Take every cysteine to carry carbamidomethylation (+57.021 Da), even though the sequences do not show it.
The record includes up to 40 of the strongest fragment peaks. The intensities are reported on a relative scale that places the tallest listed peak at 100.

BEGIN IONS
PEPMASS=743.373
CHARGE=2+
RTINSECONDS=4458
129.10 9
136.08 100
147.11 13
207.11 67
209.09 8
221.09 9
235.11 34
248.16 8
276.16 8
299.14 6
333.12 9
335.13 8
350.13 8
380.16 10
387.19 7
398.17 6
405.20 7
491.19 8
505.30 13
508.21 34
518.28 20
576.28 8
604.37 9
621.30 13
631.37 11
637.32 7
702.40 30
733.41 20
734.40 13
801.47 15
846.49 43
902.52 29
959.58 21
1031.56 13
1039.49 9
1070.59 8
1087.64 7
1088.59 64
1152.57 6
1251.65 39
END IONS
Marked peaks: 147.11 y1 +K | 276.16 y2 +E | 405.20 y3 +E | 518.28 y4 +L | 631.37 y5 +I | 702.40 y6 +A | 801.47 y7 +V | 902.52 y8 +T | 1031.56 y9 +E | 1088.59 y10 +G | 1251.65 y11 +Y | 235.11 b2 +AY | 398.17 b3 +Y | 129.10 y1-H2O | 387.19 y3-H2O | 380.16 b3-H2O | 207.11 a2 | 221.09 int(YG) | 350.13 int(YGE) | 136.08 imm Y
Peptide candidates:
1. AYYGETVAILEEK [0.90]
Theoretical neutral mass: 1484.7399 Da; Intensity explained: 66%; Backbone bonds with an ion: 11 of 12; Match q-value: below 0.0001; Order taken from the database: A1-Y2
Probable co-eluting peptide: EPGNQILEVSGLTK [z=2] - 248.16 y2 | 505.30 y5 | 604.37 y6 | 733.41 y7 | 846.49 y8 | 959.58 y9 | 1087.64 y10

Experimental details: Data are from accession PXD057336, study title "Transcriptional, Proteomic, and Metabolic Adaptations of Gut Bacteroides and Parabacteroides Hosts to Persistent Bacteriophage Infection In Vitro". Digestion protease: trypsin. Instrument: Orbitrap Exploris 480; fragmentation: HCD.